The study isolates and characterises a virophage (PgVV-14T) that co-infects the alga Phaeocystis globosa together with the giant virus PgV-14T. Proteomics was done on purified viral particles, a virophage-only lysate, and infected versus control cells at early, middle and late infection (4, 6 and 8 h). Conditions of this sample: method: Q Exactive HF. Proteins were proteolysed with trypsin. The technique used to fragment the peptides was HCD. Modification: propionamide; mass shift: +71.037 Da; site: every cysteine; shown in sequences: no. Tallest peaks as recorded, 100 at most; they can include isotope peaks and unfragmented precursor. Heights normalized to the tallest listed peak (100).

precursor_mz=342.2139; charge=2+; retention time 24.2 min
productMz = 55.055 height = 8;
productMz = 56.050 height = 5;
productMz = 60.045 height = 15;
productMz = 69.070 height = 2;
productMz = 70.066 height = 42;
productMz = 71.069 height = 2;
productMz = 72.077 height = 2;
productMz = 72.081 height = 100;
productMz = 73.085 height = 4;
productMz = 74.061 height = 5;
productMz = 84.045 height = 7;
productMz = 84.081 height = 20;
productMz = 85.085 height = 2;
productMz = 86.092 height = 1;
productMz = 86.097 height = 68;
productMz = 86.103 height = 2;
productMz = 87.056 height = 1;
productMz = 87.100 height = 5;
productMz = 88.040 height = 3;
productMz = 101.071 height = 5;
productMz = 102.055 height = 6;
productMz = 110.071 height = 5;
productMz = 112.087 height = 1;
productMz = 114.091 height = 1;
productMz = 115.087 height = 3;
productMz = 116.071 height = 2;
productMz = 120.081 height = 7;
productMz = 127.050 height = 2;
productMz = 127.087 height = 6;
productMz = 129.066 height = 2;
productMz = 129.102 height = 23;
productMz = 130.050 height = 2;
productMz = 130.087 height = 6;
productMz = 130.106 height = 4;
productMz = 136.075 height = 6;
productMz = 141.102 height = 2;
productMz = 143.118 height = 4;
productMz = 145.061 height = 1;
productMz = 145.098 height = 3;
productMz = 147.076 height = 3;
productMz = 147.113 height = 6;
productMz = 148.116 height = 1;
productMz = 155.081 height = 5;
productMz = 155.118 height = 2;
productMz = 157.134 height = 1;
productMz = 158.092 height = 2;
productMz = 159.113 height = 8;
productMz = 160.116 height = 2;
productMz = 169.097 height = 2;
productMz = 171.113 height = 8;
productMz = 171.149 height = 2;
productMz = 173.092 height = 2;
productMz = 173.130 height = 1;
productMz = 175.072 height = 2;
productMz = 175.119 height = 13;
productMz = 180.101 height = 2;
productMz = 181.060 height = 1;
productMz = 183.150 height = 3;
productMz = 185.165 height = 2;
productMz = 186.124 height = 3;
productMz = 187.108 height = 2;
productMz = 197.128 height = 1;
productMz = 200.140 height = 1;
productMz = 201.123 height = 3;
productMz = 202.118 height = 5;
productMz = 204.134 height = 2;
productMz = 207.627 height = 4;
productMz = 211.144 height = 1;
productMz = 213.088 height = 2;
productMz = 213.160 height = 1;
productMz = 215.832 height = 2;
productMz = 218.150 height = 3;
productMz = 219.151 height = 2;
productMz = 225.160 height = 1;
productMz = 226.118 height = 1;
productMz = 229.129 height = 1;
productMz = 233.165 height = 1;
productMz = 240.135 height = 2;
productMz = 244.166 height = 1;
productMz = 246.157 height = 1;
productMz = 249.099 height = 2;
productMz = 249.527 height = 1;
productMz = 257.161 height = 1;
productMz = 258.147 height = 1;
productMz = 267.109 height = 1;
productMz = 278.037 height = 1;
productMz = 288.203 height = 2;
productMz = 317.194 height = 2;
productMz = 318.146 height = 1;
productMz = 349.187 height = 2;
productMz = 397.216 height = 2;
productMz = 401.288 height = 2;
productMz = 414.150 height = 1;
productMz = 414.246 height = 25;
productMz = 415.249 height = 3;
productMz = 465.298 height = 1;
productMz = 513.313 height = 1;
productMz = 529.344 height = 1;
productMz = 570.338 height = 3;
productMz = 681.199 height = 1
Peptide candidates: {"LGVPAAR": "99%"}
Molecular formula: C30H54N10O8
Precursor mass error: +0.9 ppm
Intensity explained: 55%
Bonds covered: 6 of 6
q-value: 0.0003
From protein: CSN8/PSMD8/EIF3K domain-containing protein (PANT1444_LOCUS4784, A0A7S0EAS0)
Stretches of unproven order: none
Assignments:
70.066	imm P
71.069	imm P isotope
72.081	imm V
73.085	imm V isotope
86.097	imm L/I
87.100	imm L/I isotope
112.087	imm R-NH3
141.102	internal PA-CO
143.118	a2+
158.092	y1-NH3+
169.097	internal PA
171.113	b2+
175.119	y1+
197.128	internal VP
207.627	y4++
229.129	y2-NH3+
240.135	internal PAA
246.157	y2+
257.161	y5++
317.194	y3+
397.216	y4-NH3+
414.246	y4+
415.249	y4+ isotope
513.313	y5+
570.338	y6+